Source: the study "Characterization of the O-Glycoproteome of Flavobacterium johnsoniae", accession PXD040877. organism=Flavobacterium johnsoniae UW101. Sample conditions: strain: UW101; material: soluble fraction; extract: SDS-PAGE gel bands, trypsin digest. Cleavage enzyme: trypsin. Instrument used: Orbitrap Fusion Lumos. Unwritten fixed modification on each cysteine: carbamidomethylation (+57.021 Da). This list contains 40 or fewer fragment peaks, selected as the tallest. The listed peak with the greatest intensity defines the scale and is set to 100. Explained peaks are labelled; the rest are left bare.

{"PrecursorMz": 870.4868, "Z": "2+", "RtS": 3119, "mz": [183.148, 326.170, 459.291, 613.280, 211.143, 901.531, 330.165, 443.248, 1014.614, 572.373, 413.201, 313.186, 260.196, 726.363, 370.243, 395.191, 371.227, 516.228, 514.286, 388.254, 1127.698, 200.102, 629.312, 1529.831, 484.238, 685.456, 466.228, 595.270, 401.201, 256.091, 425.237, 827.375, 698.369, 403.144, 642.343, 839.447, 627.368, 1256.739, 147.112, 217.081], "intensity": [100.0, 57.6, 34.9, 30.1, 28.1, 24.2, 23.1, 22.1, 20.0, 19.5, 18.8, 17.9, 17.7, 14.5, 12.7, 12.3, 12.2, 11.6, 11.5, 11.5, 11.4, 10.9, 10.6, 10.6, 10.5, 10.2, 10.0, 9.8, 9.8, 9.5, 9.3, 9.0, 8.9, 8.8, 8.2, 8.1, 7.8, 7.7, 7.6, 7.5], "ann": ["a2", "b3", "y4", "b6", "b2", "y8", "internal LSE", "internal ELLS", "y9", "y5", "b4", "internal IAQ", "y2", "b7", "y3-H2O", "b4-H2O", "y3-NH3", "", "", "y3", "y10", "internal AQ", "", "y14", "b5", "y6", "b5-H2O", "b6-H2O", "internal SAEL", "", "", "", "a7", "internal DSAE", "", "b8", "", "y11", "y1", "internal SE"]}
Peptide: PIDSAELLSEIIAQIK [secure, 99%]
Mods: none
Error: -7.2 ppm
Backbone bonds with an ion: 13 of 15
Order not fixed by the main ion series: P1-I2, S9-E10